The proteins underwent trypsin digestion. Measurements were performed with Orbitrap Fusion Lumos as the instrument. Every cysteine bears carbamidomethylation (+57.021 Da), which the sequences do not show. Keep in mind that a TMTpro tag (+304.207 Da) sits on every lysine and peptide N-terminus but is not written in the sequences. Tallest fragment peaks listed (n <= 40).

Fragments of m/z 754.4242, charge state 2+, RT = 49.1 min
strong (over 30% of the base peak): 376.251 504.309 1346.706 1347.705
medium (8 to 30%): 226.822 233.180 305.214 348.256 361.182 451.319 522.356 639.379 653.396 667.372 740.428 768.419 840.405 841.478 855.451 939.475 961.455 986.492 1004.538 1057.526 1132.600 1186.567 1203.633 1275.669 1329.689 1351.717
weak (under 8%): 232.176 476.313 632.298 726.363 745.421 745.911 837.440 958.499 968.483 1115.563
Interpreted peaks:
451.32,y1 +K
522.36,y2 +A
653.40,y3 +M
740.43,y4 +S
841.48,y5 +T
1004.54,y6 +Y
1132.60,y7 +Q
376.25,b1 +A
504.31,b2 +Q
667.37,b3 +Y
768.42,b4 +T
855.45,b5 +S
986.49,b6 +M
1057.53,b7 +A
1115.56,y7-NH3
837.44,b5-H2O
968.48,b6-H2O
348.26,a1
476.31,a2
639.38,a3
958.50,a6
745.42,precursor-H2O²⁺
745.91,precursor-NH3²⁺
305.21,intact tag
Top hit: AQYTSMAK
Est. probability: 99%
Chemical formula: C54[13C]14H112N12[15N]4O19S
Intensity explained: 53%
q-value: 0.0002
Probable second peptide in the scan: EEYNVHPQSIEGVDEGR [z=3] - y3 361.18, y6 632.30, b3 726.36, b4 840.41, b5 939.48, y9 961.46, y11 1186.57